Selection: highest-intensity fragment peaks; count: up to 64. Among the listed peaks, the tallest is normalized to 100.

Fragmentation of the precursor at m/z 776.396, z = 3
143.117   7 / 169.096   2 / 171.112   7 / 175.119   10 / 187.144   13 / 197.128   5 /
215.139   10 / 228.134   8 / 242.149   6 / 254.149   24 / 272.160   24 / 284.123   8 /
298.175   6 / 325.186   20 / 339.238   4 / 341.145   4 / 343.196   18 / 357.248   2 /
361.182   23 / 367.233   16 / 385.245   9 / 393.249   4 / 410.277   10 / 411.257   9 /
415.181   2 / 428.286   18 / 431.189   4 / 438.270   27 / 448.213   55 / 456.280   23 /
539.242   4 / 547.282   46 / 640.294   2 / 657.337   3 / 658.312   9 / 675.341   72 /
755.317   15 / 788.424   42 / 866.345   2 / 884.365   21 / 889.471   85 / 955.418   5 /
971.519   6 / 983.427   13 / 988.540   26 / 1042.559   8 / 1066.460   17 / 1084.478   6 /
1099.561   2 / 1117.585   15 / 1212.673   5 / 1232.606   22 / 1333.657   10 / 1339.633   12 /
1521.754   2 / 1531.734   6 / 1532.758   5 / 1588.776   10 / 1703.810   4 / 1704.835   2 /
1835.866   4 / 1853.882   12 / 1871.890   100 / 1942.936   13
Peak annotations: 1871.89 [y18], 889.47 [y8], 675.34 [y6], 448.21 [y4], 547.28 [y5], 788.42 [y7], 438.27 [b5-H2O], 988.54 [y9], 254.15 [b3-H2O], 272.16 [b3], 456.28 [b5], 361.18 [y3], 1232.61 [y11], 325.19 [int(TLQ-H2O)], 343.20 [int(TLQ)], 428.29 [a5], 367.23 [b4-H2O], 1117.59 [y10], 187.14 [int(LT-CO)], 1942.94 [y19], 1853.88 [y18-H2O], 1339.63 [b14], 1333.66 [y12], 215.14 [int(LT)], 1588.78 [y15], 175.12 [y1], 658.31 [y6-NH3], 385.25 [b4], 228.13 [int(QV)], 284.12 [int(PAD)], 171.11 [b2], 143.12 [a2], 242.15 [int(LQ)], 971.52 [y9-NH3], 197.13 [int(LT-H2O)], 1703.81 [y16], 431.19 [y4-NH3], 539.24 [int(PADGPT)], 341.15 [int(PADG)], 415.18 [int(PTTD)], 169.10 [int(AP)], 1099.56 [y10-H2O], 357.25 [a4]
Leading candidate: GLTLAPADGPTTDEVTLQVSGER
Estimated confidence: 0.99
Modifications: none | Molecular formula: C98H163N27O38 | Calculated mass: 2326.1652 Da | Taxon: Homo sapiens | Neutral mass: 2326.166 Da

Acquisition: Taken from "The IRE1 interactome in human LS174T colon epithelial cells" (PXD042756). Species of origin: Homo sapiens. Recorded for this sample: strain: LS174T; material: colon epithelial cell line. The peptides result from digestion with trypsin. The mass spectrometer was Q Exactive. Peaks come from MaxQuant's processed lists, in which most multiply charged fragments are given as 1+.